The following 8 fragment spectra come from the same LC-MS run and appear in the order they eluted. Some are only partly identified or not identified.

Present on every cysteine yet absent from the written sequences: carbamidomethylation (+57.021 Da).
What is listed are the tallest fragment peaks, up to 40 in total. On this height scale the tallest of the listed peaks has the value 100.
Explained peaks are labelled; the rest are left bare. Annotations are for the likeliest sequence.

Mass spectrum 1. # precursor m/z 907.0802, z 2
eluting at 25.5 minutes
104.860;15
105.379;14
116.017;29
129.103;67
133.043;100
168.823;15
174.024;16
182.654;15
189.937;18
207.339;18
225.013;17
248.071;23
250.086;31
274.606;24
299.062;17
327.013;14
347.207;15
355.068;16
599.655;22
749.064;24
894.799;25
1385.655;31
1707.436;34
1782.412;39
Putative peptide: unassigned

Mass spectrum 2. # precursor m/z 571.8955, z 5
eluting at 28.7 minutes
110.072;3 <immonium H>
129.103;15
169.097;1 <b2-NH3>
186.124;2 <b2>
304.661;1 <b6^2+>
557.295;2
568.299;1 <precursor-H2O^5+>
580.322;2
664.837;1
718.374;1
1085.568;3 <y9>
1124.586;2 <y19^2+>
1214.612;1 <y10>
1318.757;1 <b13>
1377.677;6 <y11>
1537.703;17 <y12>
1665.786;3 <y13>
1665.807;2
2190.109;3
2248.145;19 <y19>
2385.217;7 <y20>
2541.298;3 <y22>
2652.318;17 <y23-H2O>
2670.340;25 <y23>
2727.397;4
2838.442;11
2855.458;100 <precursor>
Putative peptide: GKEGVHGGLINKKCYEMASHLRRSQ
Confidence: very likely
Runners-up: none
Cleavages seen: 9 of 24

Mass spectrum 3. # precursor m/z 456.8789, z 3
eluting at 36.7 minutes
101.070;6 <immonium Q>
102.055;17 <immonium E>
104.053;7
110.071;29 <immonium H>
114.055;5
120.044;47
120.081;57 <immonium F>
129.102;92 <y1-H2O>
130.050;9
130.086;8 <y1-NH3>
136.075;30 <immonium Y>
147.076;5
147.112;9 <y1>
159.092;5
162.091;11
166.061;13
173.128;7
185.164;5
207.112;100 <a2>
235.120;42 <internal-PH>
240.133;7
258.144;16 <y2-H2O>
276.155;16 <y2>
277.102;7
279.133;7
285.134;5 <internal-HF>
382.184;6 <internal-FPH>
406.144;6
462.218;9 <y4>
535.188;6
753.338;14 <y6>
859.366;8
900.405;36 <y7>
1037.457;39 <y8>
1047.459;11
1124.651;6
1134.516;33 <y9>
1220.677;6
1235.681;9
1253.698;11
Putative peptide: SFPHFYQADEK
Confidence: near certain
Runners-up: none
Cleavages seen: 7 of 10 | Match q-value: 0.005

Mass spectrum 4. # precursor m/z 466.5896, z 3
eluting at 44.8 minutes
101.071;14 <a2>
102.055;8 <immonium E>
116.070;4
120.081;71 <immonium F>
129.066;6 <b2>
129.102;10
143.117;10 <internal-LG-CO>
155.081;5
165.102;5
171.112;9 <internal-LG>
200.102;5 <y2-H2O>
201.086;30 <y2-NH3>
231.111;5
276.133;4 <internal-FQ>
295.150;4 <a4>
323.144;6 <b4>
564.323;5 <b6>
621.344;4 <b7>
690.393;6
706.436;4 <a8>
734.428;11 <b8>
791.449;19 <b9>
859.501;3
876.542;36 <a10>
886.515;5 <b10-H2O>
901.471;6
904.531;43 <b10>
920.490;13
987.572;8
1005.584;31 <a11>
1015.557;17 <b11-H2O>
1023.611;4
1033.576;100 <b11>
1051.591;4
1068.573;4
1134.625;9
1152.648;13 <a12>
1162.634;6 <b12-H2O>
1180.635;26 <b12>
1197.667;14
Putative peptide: AGGHKLGLGLEFQA
Confidence: very likely
Runners-up: none
Cleavages seen: 9 of 13

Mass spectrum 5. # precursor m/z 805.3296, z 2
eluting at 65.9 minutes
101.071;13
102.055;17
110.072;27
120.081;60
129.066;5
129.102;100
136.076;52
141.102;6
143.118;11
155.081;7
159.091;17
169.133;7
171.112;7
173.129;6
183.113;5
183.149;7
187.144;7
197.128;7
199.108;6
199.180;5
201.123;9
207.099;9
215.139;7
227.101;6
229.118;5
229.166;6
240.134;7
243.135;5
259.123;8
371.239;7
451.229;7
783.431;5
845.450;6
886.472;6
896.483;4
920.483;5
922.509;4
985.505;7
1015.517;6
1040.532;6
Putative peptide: no reliable match

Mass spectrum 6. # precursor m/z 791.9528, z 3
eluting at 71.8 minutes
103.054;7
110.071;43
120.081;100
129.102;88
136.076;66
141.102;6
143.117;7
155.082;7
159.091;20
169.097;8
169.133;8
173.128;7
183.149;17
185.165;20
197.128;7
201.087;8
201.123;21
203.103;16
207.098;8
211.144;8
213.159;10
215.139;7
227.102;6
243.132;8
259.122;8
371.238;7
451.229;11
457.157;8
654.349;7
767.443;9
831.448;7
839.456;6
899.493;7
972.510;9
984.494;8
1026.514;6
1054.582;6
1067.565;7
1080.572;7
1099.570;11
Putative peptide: unidentified

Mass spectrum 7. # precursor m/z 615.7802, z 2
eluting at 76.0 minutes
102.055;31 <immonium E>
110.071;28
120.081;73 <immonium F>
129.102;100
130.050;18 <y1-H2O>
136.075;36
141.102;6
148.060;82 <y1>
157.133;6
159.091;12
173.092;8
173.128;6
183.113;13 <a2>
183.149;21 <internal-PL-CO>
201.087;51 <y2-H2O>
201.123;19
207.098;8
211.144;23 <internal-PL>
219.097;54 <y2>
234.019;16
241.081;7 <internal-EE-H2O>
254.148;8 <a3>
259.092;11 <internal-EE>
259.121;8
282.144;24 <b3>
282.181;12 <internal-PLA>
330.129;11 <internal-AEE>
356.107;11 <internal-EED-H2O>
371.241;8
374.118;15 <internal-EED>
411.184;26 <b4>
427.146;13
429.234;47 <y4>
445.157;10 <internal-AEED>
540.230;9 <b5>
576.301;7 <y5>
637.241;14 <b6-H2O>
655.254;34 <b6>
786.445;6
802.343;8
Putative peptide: [Gln->pyro-Glu]-QVAEEDFPLAE
Confidence: near certain
Runners-up: none
Cleavages seen: 7 of 10 | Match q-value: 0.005

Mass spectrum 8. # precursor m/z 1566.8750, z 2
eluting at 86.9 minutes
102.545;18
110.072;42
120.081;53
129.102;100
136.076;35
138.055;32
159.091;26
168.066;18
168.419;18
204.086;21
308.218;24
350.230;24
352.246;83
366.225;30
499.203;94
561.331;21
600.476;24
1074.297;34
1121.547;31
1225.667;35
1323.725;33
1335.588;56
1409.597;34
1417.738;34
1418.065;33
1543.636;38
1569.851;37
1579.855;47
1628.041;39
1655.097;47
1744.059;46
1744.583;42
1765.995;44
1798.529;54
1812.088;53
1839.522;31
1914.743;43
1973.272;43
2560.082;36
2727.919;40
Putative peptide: no peptide assigned

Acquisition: The origin of the sample is Mus musculus. Recorded for this sample: material: pancreas; extract: peptides, guanidine HCl extraction and solid phase extraction, reduced and alkylated. No protease step here; the peptides were measured undigested. What were the spectra measured on? Q Exactive.